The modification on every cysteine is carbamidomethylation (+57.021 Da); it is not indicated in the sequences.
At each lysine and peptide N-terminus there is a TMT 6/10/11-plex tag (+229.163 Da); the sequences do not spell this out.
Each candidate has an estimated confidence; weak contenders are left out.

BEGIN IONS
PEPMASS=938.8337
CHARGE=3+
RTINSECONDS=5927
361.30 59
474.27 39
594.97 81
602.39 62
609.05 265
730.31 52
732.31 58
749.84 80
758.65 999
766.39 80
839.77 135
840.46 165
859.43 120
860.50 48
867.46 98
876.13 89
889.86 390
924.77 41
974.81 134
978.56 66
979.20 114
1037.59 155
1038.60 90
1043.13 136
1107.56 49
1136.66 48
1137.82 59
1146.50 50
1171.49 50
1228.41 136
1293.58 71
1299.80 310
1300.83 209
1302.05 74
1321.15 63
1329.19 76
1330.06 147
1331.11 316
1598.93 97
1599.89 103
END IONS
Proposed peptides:
1) MLQQEKPSDYVVATGNAYSVR: firm
Molecular formula: C118[13C]8H202N30[15N]2O38S
Calculated mass: 2813.4788 Da
Mass error: +0.2 ppm
Taxon: Paratrimastix pyriformis
Neutral mass: 2813.479 Da
Interpreted peaks: 474.27 = b2, 602.39 = b3, 609.05 = b6^2, 730.31 = b4, 758.65 = b9^2, 766.39 = y7, 839.77 = b10^2, 859.43 = b5, 860.50 = b5 iso1, 867.46 = y8, 889.86 = b11^2, 974.81 = b13^2, 978.56 = y16^2, 1037.59 = y10, 1038.60 = y10 iso1, 1043.13 = y17^2, 1107.56 = y18^2, 1136.66 = y11, 1146.50 = b17^2, 1171.49 = y19^2, 1299.80 = y12, 1300.83 = y12 iso1, 1321.15 = b20^2, 1598.93 = y15, 1599.89 = y15 iso1

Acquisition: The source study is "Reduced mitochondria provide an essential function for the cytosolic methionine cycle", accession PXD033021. The biological source of the sample is Paratrimastix pyriformis. Recorded for this sample: material: cells; tmt channels: differential centrifugation subcellular fractions (LOPIT). For digestion, trypsin was used. Spectra were recorded on Orbitrap Fusion using CID fragmentation. Fragment masses are of low resolution, good to about 0.5 m/z.